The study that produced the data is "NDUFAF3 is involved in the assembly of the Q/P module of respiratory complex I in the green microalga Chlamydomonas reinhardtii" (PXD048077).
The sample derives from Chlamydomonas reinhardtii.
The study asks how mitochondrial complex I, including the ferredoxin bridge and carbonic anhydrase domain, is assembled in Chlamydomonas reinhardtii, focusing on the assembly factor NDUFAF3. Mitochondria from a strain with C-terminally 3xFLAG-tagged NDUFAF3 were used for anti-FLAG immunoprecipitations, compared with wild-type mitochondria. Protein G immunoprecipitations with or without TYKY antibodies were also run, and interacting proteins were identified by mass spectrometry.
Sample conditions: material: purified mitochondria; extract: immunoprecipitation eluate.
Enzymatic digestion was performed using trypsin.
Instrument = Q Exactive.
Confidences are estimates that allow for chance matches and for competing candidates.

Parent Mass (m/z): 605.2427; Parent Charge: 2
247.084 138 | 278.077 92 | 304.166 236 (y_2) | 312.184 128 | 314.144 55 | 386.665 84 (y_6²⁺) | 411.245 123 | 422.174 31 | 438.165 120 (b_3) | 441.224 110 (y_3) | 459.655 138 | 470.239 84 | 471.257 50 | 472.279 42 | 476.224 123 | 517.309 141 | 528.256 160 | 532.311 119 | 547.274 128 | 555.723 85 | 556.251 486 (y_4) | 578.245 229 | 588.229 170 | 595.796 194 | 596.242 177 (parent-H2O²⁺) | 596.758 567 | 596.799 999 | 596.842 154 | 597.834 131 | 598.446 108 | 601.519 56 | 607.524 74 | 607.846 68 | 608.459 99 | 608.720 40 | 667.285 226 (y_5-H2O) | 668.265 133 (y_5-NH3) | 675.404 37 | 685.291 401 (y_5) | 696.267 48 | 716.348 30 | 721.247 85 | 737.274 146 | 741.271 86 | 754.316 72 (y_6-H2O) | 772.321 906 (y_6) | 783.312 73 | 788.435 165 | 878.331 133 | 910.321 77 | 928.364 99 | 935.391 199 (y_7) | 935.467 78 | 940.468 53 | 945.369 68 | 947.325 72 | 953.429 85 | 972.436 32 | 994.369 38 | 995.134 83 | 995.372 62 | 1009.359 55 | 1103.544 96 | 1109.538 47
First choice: (pyro)-QYYSEDHER (0.99)
Modifications: cyclisation to pyroglutamate on the N-terminus | Chemical formula: C52H68N14O20 | Precursor error: -2.1 ppm | Matched intensity: 33% | Bonds covered: 6 of 8 | Protein's organism: Chlamydomonas reinhardtii | Residues whose order the peaks leave open: Q1-Y2, E8-R9